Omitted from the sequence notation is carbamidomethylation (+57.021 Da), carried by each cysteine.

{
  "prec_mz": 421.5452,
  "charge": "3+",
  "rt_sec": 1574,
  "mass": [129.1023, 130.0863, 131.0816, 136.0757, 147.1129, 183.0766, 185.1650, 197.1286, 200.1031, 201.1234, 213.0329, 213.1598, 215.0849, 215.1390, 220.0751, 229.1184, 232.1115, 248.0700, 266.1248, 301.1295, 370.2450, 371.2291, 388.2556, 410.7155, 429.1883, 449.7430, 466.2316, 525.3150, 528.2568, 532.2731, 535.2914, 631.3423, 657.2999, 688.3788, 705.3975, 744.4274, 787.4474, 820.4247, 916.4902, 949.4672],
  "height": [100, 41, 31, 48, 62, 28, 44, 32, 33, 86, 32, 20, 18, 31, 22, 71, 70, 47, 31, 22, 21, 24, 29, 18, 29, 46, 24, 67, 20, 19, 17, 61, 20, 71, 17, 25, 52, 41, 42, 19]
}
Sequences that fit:
  SCVEVYHQLK - 99%
Modifications: only the fixed ones
Calculated mass: 1261.6125 Da
Precursor mass error: +1.0 ppm
Share of listed intensity explained: 47%
Protein: Enolase (eno, A0AA86ARF9)
Protein positions: 180-189
Labelled peaks:
129.1023 y1-H2O
130.0863 y1-NH3
136.0757 imm(Y)
147.1129 y1
220.0751 a2
248.0700 b2
370.2450 y3-H2O
371.2291 y3-NH3
388.2556 y3
429.1883 b7-H2O^2
449.7430 y7-H2O^2
525.3150 y4
528.2568 VYHQ internal
688.3788 y5
787.4474 y6
916.4902 y7

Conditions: Species in the dataset: Sulfurospirillum multivorans and Sulfurospirillum cavolei NBRC 109482. The sample: material: cells; extract: crude extract, short SDS gel cleanup. Proteolytic enzyme: trypsin. Mass spectrometer: Orbitrap Fusion. Fragmentation method: HCD.